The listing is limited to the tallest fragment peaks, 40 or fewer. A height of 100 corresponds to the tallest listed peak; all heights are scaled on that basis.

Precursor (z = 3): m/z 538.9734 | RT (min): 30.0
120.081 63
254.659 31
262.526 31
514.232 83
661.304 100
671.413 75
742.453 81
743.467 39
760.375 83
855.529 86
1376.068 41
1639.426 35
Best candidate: RGDGQFVLAGNILVR (90%)
Formula: C71H119N23O20
Share of listed intensity explained: 76%
Bond coverage: 5 of 14
Source protein: Large ribosomal subunit protein bL27 (rpmA, A0A4P9C449)
Protein positions: 33-47
Neutral mass: 1613.898 Da
Order not shown by the fragments: R1-Q5, G10-R15
Assigned peaks:
120.081 imm F
514.232 b(5)
661.304 b(6)
671.413 y(6)
742.453 y(7)
760.375 b(7)
855.529 y(8)

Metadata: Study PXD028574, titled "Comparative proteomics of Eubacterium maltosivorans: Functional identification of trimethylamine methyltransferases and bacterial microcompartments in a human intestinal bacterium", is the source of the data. The sample comes from Eubacterium maltosivorans. Recorded for this sample: material: cells; medium: basal medium with 2.5 g/L peptone and 2.5 g/L yeast extract; time: late exponential phase. The enzyme used for digestion was trypsin. The peptide ions were fragmented by HCD; the mass spectrometer was Orbitrap Exploris 480.